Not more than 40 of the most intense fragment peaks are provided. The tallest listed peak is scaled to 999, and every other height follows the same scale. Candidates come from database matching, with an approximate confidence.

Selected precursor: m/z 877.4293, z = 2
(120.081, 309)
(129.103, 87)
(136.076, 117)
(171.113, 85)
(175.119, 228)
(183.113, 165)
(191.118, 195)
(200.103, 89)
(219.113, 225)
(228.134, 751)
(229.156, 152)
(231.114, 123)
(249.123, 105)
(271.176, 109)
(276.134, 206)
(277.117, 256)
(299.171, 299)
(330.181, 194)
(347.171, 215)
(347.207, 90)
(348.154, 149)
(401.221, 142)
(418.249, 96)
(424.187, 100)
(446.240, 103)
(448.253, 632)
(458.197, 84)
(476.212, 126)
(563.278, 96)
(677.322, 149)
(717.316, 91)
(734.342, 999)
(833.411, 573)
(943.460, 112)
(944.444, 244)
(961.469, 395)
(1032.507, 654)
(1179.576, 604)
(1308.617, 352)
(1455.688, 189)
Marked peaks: {"175.119": "y1 +R", "347.207": "y3 +TA", "448.253": "y4 +T", "563.278": "y5 +D", "677.322": "y6 +N", "734.342": "y7 +G", "833.411": "y8 +V", "961.469": "y9 +Q", "1032.507": "y10 +A", "1179.576": "y11 +F", "1308.617": "y12 +E", "1455.688": "y13 +F", "228.134": "b3 +GAV", "299.171": "b4 +A", "446.240": "b5 +F", "330.181": "y3-NH3", "717.316": "y7-NH3", "943.460": "y9-H2O", "944.444": "y9-NH3", "271.176": "a4", "171.113": "int(AV)", "191.118": "int(AF-CO)", "200.103": "int(AQ)", "219.113": "int(AF)", "249.123": "int(FE-CO)", "277.117": "int(FE)", "347.171": "int(FAQ)", "348.154": "int(AFE)", "424.187": "int(FEF)", "476.212": "int(EFAQ)", "120.081": "imm(F)"}
ID: GAVAFEFAQVGNDTTAR - 0.99
Modified residues: none; Formula: C76H116N22O26; Calculated mass: 1752.8431 Da; Precursor error: +0.5 ppm; Explained intensity: 88%; Backbone bonds with an ion: 13 of 16; Precursor neutral mass: 1752.844 Da; Residues whose order the peaks leave open: G1-V3, T15-A16

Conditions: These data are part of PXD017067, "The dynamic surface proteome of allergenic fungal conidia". The sample: organism: Alternaria alternata; material: resting conidia. Proteolysis: trypsin. Spectrometer: Q Exactive.